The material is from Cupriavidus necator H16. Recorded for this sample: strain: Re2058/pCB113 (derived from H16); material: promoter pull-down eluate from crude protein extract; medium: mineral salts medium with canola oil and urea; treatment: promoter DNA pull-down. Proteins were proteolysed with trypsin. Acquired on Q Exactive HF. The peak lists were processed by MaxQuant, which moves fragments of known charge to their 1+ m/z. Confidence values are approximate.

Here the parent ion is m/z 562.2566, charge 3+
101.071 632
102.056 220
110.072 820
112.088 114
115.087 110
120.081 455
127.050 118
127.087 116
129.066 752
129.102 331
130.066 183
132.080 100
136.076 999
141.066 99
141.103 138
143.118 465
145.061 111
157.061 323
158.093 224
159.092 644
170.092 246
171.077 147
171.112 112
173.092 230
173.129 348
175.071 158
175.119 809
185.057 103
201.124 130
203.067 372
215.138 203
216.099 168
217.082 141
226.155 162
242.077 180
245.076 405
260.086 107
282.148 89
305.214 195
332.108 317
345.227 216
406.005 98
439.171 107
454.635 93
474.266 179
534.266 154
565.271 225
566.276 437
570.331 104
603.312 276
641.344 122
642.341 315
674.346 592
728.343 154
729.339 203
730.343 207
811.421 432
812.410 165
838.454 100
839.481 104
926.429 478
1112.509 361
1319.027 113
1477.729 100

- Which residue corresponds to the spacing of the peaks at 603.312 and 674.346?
  A residue mass of 71.037, that of alanine (A), matches the observed gap of 71.034.

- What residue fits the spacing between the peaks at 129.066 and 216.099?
  The observed gap, 87.033, agrees with the residue mass of serine (S), 87.032.

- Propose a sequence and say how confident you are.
  AGSDEIWDHAEEGLR (almost certain)

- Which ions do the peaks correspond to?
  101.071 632 a2
102.056 220 E immonium
110.072 820 H immonium
112.088 114 R-NH3 immonium
115.087 110 n/a
120.081 455 n/a
127.050 118 n/a
127.087 116 n/a
129.066 752 b2
129.102 331 n/a
130.066 183 n/a
132.080 100 n/a
136.076 999 n/a
141.066 99 n/a
141.103 138 n/a
143.118 465 n/a
145.061 111 n/a
157.061 323 n/a
158.093 224 y1-NH3
159.092 644 W immonium
170.092 246 n/a
171.077 147 n/a
171.112 112 n/a
173.092 230 n/a
173.129 348 n/a
175.071 158 n/a
175.119 809 y1
185.057 103 n/a
201.124 130 n/a
203.067 372 n/a
215.138 203 n/a
216.099 168 b3
217.082 141 n/a
226.155 162 n/a
242.077 180 internal GSD-H2O
245.076 405 n/a
260.086 107 internal GSD
282.148 89 n/a
305.214 195 n/a
332.108 317 internal SDE
345.227 216 y3
406.005 98 n/a
439.171 107 internal WDH
454.635 93 n/a
474.266 179 y4
534.266 154 n/a
565.271 225 n/a
566.276 437 n/a
570.331 104 n/a
603.312 276 y5
641.344 122 n/a
642.341 315 n/a
674.346 592 y6
728.343 154 n/a
729.339 203 n/a
730.343 207 n/a
811.421 432 y7
812.410 165 n/a
838.454 100 n/a
839.481 104 n/a
926.429 478 y8
1112.509 361 y9
1319.027 113 n/a
1477.729 100 n/a